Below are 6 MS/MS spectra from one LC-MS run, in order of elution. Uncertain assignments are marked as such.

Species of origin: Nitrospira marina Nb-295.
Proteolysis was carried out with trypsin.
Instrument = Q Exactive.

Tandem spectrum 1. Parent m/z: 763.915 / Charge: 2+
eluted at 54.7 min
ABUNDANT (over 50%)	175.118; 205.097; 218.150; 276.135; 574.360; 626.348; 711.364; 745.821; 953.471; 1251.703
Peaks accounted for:
mz,ion
218.150,y2 +AK
574.360,y6
711.364,y7 +D(+21.98)
1251.703,y12
626.348,y12++
205.097,b2 +FG
276.135,b3 +A
953.471,b9
Hits:
1) FGAPTITKDGVTVAK with a sodium ion in place of a proton (+21.982 Da); the site is not settled 40%
2) none of these 60%
Measured neutral mass: 1525.815 Da

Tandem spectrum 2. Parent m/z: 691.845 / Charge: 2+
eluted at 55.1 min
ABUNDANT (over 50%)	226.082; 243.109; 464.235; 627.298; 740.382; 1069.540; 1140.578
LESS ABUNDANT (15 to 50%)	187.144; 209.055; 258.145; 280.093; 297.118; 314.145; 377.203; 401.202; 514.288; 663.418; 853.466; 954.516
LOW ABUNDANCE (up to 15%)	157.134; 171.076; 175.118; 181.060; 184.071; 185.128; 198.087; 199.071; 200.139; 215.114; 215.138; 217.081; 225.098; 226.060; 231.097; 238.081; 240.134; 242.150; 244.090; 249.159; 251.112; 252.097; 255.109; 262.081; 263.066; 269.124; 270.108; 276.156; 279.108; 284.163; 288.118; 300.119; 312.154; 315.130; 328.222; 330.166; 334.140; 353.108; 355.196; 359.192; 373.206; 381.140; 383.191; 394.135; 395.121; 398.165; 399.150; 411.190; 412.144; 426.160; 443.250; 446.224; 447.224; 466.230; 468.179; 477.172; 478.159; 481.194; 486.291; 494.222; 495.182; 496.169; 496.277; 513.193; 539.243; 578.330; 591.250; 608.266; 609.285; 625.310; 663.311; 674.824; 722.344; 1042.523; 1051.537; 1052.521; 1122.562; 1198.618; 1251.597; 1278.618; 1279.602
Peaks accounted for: no ion series assigned
Hits: unassigned
Measured neutral mass: 1381.675 Da

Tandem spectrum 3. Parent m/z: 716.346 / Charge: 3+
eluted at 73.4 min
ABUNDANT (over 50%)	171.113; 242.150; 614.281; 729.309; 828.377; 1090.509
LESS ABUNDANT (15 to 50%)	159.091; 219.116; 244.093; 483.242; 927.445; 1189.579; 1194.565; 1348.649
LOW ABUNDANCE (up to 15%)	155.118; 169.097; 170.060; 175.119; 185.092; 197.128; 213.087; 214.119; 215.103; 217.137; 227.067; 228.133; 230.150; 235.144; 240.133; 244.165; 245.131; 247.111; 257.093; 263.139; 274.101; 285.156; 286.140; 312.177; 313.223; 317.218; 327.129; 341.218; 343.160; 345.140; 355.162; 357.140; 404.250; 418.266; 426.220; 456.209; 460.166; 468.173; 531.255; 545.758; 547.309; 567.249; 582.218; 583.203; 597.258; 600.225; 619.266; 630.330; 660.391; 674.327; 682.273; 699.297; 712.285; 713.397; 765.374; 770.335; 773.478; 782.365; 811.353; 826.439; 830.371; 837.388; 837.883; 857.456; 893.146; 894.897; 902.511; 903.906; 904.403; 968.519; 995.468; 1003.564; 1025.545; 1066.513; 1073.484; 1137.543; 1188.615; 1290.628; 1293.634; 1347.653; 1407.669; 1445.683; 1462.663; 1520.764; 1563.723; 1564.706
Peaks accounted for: no ion series assigned
Hits: no reliable match
Measured neutral mass: 2146.016 Da

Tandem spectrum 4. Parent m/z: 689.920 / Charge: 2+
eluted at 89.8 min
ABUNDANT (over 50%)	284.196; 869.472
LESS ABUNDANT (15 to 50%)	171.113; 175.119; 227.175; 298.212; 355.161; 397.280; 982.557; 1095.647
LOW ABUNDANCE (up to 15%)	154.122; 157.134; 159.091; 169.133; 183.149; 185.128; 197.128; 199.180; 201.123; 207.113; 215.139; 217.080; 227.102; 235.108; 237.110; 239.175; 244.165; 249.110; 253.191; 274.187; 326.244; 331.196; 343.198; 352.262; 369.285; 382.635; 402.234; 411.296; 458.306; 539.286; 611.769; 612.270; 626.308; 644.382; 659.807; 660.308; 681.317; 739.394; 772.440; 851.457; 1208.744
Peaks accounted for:
mz,ion
175.119,y1 +R
869.472,y7
982.557,y8 +I
1095.647,y9 +L
171.113,b2 +AV
284.196,b3 +L
397.280,b4 +L
369.285,a4
199.180,internal LL-CO
227.175,internal LL
326.244,internal VLL
Hits:
1) AVLLIGVFMLFR 80%
2) none of these 20%
Measured neutral mass: 1377.825 Da

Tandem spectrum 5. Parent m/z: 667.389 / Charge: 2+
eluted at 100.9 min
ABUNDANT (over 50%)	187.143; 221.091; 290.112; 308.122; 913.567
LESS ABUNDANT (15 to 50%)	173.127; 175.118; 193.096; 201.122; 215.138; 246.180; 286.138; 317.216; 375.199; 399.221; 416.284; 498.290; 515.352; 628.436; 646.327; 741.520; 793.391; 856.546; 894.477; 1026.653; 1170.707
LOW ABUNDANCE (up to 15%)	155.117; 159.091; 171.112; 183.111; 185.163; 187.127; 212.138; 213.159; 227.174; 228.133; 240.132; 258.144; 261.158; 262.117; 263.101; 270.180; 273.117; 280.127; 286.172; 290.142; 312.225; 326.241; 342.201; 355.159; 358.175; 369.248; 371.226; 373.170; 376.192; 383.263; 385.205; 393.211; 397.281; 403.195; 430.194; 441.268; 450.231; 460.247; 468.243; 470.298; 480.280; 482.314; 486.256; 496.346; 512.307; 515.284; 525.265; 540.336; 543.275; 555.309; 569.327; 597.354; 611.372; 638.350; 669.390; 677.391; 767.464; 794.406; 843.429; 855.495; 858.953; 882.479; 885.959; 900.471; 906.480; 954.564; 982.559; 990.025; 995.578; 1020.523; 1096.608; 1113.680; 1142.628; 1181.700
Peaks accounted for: no ion series assigned
Hits: unidentified
Measured neutral mass: 1332.763 Da

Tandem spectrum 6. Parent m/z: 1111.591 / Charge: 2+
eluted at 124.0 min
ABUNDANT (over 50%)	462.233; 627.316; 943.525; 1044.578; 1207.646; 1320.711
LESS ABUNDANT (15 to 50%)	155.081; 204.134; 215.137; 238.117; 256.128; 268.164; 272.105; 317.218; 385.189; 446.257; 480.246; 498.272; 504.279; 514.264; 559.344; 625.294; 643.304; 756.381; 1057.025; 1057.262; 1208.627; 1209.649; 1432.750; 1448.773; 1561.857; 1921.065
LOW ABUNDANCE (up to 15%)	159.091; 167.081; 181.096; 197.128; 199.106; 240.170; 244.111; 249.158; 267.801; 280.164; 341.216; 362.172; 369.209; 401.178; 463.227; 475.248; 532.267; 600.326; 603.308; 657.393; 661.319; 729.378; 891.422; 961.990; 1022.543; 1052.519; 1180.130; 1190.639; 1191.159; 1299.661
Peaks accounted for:
mz,ion
204.134,y2 +GK
317.218,y3 +I
446.257,y4 +E
559.344,y5 +L
943.525,y8 +PC(+71.04)I
1044.578,y9 +T
1207.646,y10 +Y
1320.711,y11 +L
1448.773,y12 +Q
1561.857,y13 +L
661.319,b6
480.246,b5-H2O
643.304,b6-H2O
756.381,b7-H2O
215.137,a2
238.117,internal GPT-H2O
256.128,internal GPT
268.164,internal IGP
362.172,internal PTY
369.209,internal IGPT
385.189,internal PC(+71.04)I
498.272,internal PC(+71.04)IL
603.308,internal PTYLQ
627.316,internal PC(+71.04)ILE
Hits:
1) EIGPTYLQLYTPC(+71.04)ILEIGK 50%
2) EIGPTYIQLYTPC(+71.04)ILEIGK 25%
3) none of these 25%
The sequence fits with Ile and with Leu.
Measured neutral mass: 2221.167 Da